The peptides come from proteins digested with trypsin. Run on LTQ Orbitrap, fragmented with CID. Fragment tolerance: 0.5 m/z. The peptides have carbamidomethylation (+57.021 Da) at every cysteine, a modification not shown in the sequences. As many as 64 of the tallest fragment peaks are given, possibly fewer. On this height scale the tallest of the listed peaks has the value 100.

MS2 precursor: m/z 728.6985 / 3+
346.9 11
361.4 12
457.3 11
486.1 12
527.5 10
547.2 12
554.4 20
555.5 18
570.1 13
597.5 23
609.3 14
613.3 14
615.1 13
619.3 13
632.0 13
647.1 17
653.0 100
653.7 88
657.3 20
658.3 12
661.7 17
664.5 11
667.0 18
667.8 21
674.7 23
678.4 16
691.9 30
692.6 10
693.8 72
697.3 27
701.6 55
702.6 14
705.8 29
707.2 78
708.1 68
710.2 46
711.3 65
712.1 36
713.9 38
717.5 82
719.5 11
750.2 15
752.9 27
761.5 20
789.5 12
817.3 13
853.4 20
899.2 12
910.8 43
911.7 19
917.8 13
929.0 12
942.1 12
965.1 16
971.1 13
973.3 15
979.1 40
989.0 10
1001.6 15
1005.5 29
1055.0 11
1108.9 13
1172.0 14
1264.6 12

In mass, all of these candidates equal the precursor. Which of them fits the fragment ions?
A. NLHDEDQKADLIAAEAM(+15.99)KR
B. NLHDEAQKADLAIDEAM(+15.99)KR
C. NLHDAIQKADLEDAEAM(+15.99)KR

NLHDAIQKADLEDAEAM(+15.99)KR, choice C. Matched b and y ions: 8 for A, 8 for B and 12 for C.

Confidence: 0.99
Peak labels:
- 361.4: y(6)++
- 597.5: y(10)++
- 653.0: y(17)+++
- 664.5: b(6)
- 697.3: y(12)++
- 817.3: y(14)++
- 853.4: y(15)++
- 910.8: y(16)++
- 979.1: y(17)++
- 1005.5: b(18)++
- 1264.6: y(11)